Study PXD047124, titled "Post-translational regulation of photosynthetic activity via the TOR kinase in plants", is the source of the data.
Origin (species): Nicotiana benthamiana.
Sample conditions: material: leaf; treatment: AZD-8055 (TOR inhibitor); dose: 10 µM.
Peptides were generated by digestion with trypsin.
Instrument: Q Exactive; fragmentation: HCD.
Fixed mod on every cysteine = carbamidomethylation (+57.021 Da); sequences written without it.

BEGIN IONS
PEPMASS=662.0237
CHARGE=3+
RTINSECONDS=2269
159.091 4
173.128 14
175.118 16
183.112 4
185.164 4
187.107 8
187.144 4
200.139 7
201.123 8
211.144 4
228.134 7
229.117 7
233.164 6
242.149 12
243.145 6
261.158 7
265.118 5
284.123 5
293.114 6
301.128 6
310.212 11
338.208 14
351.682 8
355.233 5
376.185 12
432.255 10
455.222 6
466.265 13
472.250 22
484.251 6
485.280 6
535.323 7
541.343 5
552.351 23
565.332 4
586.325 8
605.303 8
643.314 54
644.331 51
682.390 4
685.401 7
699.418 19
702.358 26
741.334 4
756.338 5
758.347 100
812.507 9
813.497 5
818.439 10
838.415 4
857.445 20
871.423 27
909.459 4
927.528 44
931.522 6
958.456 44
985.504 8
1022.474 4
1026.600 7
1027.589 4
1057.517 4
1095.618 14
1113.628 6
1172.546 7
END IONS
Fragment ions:
* 175.118 = y1
* 472.250 = y4
* 643.314 = y6
* 758.347 = y7
* 871.423 = y8
* 958.456 = y9
* 1057.517 = y10
* 1172.546 = y11
* 243.145 = b2
* 552.351 = b5
* 699.418 = b6
* 812.507 = b7
* 927.528 = b8
* 1026.600 = b9
* 1113.628 = b10
* 455.222 = y4-NH3
* 535.323 = b5-NH3
* 682.390 = b6-NH3
* 1095.618 = b10-H2O
* 173.128 = internal SI-CO
* 183.112 = internal SI-H2O
* 187.107 = internal VS
* 201.123 = internal SI
* 211.144 = internal PL
* 229.117 = internal LD
* 233.164 = internal FL-CO
* 261.158 = internal FL
* 310.212 = internal PLV
* 376.185 = internal FLD
Peptide matches:
1. KNPLVFLDVSIDGNPAER 99%
Elemental formula: C88H142N24O28
Error: +3.4 ppm
Matched intensity: 62%
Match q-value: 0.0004